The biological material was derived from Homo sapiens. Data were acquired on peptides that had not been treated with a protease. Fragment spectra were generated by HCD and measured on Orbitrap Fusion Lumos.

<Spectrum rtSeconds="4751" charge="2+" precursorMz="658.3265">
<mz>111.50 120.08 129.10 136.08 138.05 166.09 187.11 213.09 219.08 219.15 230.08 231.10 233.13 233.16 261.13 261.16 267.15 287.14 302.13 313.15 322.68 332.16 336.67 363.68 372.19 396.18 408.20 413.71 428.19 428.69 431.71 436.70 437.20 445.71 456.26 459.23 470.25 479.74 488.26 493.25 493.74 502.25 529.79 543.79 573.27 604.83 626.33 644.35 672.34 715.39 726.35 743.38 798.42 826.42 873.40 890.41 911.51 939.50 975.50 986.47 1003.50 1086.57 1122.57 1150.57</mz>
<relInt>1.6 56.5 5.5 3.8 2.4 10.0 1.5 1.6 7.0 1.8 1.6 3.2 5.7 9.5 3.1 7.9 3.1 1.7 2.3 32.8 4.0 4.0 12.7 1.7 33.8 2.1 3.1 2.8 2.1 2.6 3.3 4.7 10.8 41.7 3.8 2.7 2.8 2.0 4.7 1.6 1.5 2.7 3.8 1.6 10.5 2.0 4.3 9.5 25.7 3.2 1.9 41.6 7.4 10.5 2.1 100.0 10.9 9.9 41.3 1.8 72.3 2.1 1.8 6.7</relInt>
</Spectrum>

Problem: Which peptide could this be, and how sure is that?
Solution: RSSQNVAM[Oxidation]IFF, probability 99%

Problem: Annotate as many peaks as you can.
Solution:
F immonium 120.08
y1 166.09
int. AM[Oxidation] 219.08
int. M[Oxidation]I-CO 233.13
int. IF-CO 233.16
int. M[Oxidation]I 261.13
int. IF 261.16
b5++ 287.14
y2 313.15
int. AM[Oxidation]I 332.16
b6++ 336.67
b7-NH3++ 363.68
b7++ 372.19
int. M[Oxidation]IF 408.20
b8-H2O++ 436.70
b8-NH3++ 437.20
b8++ 445.71
b4 459.23
b9-H2O++ 493.25
b9-NH3++ 493.74
b9++ 502.25
b5 573.27
prec-CH4SO++ 626.33
a6 644.35
b6 672.34
a7 715.39
b7-NH3 726.35
b7 743.38
b8-CH4SO 826.42
b8 890.41
b9-CH4SO 939.50
a9 975.50
b9-NH3 986.47
b9 1003.50
b10-CH4SO 1086.57
a10 1122.57
b10 1150.57